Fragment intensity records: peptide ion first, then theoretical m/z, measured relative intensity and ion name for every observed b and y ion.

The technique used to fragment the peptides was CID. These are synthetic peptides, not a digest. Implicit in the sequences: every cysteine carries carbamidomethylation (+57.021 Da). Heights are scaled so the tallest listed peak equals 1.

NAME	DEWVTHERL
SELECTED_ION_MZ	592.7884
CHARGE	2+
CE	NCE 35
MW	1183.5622
# MZ Abund label
245.077 0.079 b(2)
288.203 0.064 y(2)
328.180 0.045 y(5)^2+
377.714 0.027 y(6)^2+
384.669 0.062 b(6)^2+
417.246 0.119 y(3)
431.156 0.155 b(3)
449.190 0.029 b(7)^2+
470.754 0.692 y(7)^2+
527.241 1.000 b(8)^2+
530.225 0.209 b(4)
535.275 0.611 y(8)^2+
554.305 0.256 y(4)
631.272 0.034 b(5)
655.352 0.597 y(5)
754.421 0.247 y(6)
768.331 0.303 b(6)
897.374 0.040 b(7)
940.500 0.108 y(7)
1053.475 0.032 b(8)
1069.542 0.002 y(8)

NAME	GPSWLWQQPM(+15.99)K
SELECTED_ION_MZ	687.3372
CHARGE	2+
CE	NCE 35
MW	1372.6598
# MZ Abund label
242.114 0.053 b(3)
294.148 0.028 y(2)
324.163 0.007 y(5)^2+
391.201 0.388 y(3)
417.202 0.004 y(6)^2+
428.193 0.076 b(4)
473.744 0.011 y(7)^2+
519.260 0.175 y(4)
541.277 0.184 b(5)
566.784 0.066 y(8)^2+
610.300 0.077 y(9)^2+
647.318 0.317 y(5)
658.826 0.063 y(10)^2+
727.356 0.156 b(6)
833.397 1.000 y(6)
855.415 0.161 b(7)
946.482 0.448 y(7)
983.473 0.287 b(8)
1080.526 0.016 b(9)
1132.561 0.110 y(8)
1219.593 0.057 y(9)
1227.562 0.132 b(10)

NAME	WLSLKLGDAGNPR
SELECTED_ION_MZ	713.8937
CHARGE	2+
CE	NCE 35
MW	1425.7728
# MZ Abund label
272.172 0.182 y(2)
300.171 0.110 b(2)
315.154 0.016 y(6)^2+
371.237 0.033 b(6)^2+
386.215 0.057 y(3)
387.203 0.195 b(3)
400.206 0.026 y(8)^2+
443.236 0.085 y(4)
457.261 0.026 b(8)^2+
464.254 0.121 y(9)^2+
492.779 0.027 b(9)^2+
500.287 0.047 b(4)
514.273 0.757 y(5)
520.796 0.042 y(10)^2+
521.290 0.045 b(10)^2+
564.312 0.343 y(11)^2+
578.311 0.058 b(11)^2+
620.854 0.072 y(12)^2+
628.382 0.252 b(5)
629.300 0.258 y(6)
686.322 1.000 y(7)
741.466 0.238 b(6)
798.487 0.071 b(7)
799.406 0.812 y(8)
913.514 0.358 b(8)
927.501 0.315 y(9)
984.551 0.044 b(9)
1040.585 0.110 y(10)
1041.573 0.053 b(10)
1127.617 0.199 y(11)
1155.616 0.091 b(11)
1240.701 0.007 y(12)
1252.668 0.026 b(12)

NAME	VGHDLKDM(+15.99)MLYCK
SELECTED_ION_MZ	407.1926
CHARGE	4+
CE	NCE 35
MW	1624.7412
# MZ Abund label
147.113 0.014 y(1)
157.097 0.003 b(2)
205.095 0.006 b(4)^2+
217.459 0.003 b(6)^3+
235.607 0.029 y(3)^2+
255.801 0.002 b(7)^3+
261.637 0.012 b(5)^2+
292.149 0.024 y(4)^2+
294.156 0.022 b(3)
304.813 0.016 b(8)^3+
307.143 0.034 y(2)
325.685 0.013 b(6)^2+
348.493 0.093 b(9)^3+
357.669 0.006 y(5)^2+
368.834 0.016 y(8)^3+
383.198 0.016 b(7)^2+
386.188 0.190 b(10)^3+
409.183 0.001 b(4)
440.542 0.006 b(11)^3+
444.871 0.007 y(10)^3+
456.716 0.065 b(8)^2+
470.207 0.743 y(3)
490.558 0.058 y(11)^3+
493.886 0.014 b(12)^3+
509.565 0.337 y(12)^3+
522.236 1.000 b(9)^2+
522.267 1.000 b(5)
578.778 0.044 b(10)^2+
583.291 0.110 y(4)
609.290 0.010 y(9)^2+
650.362 0.022 b(6)
660.310 0.010 b(11)^2+
714.331 0.021 y(5)
735.333 0.001 y(11)^2+
740.325 0.002 b(12)^2+
765.389 0.001 b(7)
912.424 0.001 b(8)
976.394 0.001 y(7)
1156.549 0.001 b(10)

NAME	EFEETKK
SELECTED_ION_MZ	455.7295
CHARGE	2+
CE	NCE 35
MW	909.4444
# MZ Abund label
147.113 0.235 y(1)
253.153 0.042 y(4)^2+
275.208 0.143 y(2)
277.118 0.171 b(2)
317.674 0.206 y(5)^2+
376.255 0.609 y(3)
382.677 0.360 b(6)^2+
391.208 1.000 y(6)^2+
406.161 0.264 b(3)
505.298 0.560 y(4)
535.203 0.217 b(4)
634.341 0.937 y(5)
636.251 0.218 b(5)
764.346 0.293 b(6)
781.409 0.071 y(6)

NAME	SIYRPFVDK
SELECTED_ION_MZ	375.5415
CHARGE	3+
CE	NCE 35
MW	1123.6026
# MZ Abund label
147.113 0.019 y(1)
181.108 0.001 y(3)^2+
201.123 0.283 b(2)
262.140 0.005 y(2)
303.168 0.020 y(5)^2+
309.174 0.005 b(5)^2+
361.208 0.012 y(3)
364.187 0.016 b(3)
382.708 0.006 b(6)^2+
432.242 0.003 b(7)^2+
462.751 1.000 y(7)^2+
489.756 0.013 b(8)^2+
508.277 0.005 y(4)
519.293 0.038 y(8)^2+
520.288 0.013 b(4)
605.329 0.012 y(5)
617.341 0.001 b(5)
761.430 0.001 y(6)
764.409 0.001 b(6)
863.477 0.001 b(7)

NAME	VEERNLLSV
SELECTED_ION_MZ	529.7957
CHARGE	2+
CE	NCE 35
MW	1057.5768
# MZ Abund label
205.118 0.406 y(2)
229.118 0.052 b(2)
314.656 0.007 b(5)^2+
318.202 0.064 y(3)
351.219 0.001 y(6)^2+
358.161 0.011 b(3)
371.198 0.021 b(6)^2+
427.740 0.124 b(7)^2+
431.286 0.026 y(4)
471.256 0.337 b(8)^2+
480.261 0.031 y(8)^2+
514.262 0.022 b(4)
545.329 0.008 y(5)
628.305 0.020 b(5)
701.430 0.019 y(6)
741.389 0.195 b(6)
830.473 0.099 y(7)
854.473 1.000 b(7)
941.505 0.075 b(8)
959.516 0.013 y(8)

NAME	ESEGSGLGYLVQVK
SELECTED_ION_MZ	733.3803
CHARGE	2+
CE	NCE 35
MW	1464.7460
# MZ Abund label
217.082 0.003 b(2)
246.181 0.073 y(2)
346.124 0.020 b(3)
374.240 0.240 y(3)
403.146 0.013 b(4)
460.284 0.003 y(8)^2+
473.308 0.279 y(4)
488.795 0.006 y(9)^2+
490.178 0.042 b(5)
532.311 0.008 y(10)^2+
547.199 0.020 b(6)
560.822 0.034 y(11)^2+
586.392 0.378 y(5)
625.343 0.158 y(12)^2+
660.284 0.148 b(7)
668.859 0.033 y(13)^2+
717.305 0.052 b(8)
749.456 0.190 y(6)
806.477 1.000 y(7)
880.368 0.075 b(9)
919.561 0.161 y(8)
976.583 0.356 y(9)
993.452 0.103 b(10)
1063.615 0.097 y(10)
1092.521 0.139 b(11)
1120.636 0.151 y(11)
1220.579 0.085 b(12)
1249.679 0.028 y(12)
1319.648 0.167 b(13)
1336.711 0.003 y(13)